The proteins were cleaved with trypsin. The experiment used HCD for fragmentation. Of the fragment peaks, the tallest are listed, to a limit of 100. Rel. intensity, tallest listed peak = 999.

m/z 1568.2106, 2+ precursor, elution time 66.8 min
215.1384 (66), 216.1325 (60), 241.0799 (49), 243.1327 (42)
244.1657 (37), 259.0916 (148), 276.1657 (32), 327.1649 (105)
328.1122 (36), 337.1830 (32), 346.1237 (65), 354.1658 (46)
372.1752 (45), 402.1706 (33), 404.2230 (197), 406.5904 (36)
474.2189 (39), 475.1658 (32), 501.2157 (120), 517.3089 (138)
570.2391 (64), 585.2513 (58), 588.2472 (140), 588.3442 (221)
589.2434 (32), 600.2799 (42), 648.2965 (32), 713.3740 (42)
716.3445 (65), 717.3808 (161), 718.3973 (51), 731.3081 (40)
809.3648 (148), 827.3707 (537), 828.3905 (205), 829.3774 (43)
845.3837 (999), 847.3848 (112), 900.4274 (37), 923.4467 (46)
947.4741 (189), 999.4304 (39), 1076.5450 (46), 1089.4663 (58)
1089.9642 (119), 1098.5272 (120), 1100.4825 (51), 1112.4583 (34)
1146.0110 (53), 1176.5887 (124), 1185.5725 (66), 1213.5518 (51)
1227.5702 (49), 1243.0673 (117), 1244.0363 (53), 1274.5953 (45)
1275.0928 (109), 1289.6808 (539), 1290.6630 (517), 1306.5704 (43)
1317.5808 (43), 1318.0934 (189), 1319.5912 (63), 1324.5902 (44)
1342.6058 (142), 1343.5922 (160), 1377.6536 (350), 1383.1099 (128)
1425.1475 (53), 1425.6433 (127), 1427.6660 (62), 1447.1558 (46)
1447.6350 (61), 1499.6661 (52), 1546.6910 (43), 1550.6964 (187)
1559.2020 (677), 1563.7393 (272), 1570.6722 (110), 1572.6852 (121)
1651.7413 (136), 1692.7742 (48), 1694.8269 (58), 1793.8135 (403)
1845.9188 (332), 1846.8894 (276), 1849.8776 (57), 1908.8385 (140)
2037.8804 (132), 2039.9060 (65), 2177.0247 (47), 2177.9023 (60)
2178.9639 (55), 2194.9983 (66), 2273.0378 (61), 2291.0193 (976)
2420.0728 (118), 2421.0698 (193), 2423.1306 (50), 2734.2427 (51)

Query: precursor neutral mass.
It is 3134.407 Da, since (m/z − 1.00728) × 2 gives that value.

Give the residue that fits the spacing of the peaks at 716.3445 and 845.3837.
A residue mass of 129.0426, that of glutamate (E), matches the observed gap of 129.0392.

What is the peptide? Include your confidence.
#1 EIEESKEPGVEDTEWSNTQTEEAIQTR - 99%

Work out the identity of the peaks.
- y2, 276.1657
- y3, 404.2230
- y4, 517.3089
- y5, 588.3442
- y6, 717.3808
- y8, 947.4741
- y10, 1176.5887
- y12, 1377.6536
- y13, 1563.7393
- y14, 1692.7742
- y15, 1793.8135
- y16, 1908.8385
- y17, 2037.8804
- y20, 2291.0193
- y20^2, 1146.0110
- y21, 2420.0728
- y22^2, 1274.5953
- y23^2, 1318.0934
- y25^2, 1447.1558
- b2, 243.1327
- b3, 372.1752
- b4, 501.2157
- b5, 588.2472
- b6, 716.3445
- b7, 845.3837
- b10, 1098.5272
- b11, 1227.5702
- b12, 1342.6058
- b14, 1572.6852
- y13-NH3, 1546.6910
- y20-H2O, 2273.0378
- b3-H2O, 354.1658
- b5-H2O, 570.2391
- b7-H2O, 827.3707
- b12-H2O, 1324.5902
- b13-H2O, 1425.6433
- a2, 215.1384
- parent-H2O^2, 1559.2020
- internal SK, 216.1325
- internal EE-H2O, 241.0799
- internal EE, 259.0916
- internal EES-H2O, 328.1122
- internal EES, 346.1237
- internal EESK, 474.2189
- internal EDTE, 475.1658
- y22^2 M+1, 1275.0928
- y21 M+1, 2421.0698

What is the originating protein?
Serine/threonine-protein kinase VRK1 (VRK1, Q99986), residues 361 to 387.